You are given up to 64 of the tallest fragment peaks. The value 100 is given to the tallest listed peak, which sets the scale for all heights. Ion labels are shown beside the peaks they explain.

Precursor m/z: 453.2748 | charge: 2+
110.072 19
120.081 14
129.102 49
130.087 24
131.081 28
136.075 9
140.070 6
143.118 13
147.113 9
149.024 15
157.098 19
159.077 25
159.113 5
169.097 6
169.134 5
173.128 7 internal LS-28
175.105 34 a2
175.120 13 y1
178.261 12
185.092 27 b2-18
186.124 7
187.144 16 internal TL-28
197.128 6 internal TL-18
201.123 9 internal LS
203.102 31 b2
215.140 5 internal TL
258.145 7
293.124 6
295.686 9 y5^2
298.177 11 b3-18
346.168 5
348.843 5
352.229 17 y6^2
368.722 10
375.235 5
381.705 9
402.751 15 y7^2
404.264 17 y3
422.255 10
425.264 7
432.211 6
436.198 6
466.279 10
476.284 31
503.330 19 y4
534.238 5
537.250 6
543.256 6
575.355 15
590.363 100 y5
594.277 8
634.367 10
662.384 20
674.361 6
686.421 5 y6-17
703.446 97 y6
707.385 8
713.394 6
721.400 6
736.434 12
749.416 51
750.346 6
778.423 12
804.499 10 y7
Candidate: TTLSVTKR - 0.99
Monoisotopic mass: 904.5342 Da; Precursor error: +1.0 ppm; Protein: Thioredoxin reductase 1, cytoplasmic (TXNRD1, Q16881); Protein positions: 630-637; Taxon: Homo sapiens; Neutral mass: 904.535 Da; Order not shown by the fragments: T6-K7

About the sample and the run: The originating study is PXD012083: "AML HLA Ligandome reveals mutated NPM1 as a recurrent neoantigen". Sample organism: Homo sapiens. Experimental condition: clinical group: acute myeloid leukemia; extract: HLA-bound peptides (immunoprecipitation). The workflow contained no protease digestion step. Fragmentation type: HCD.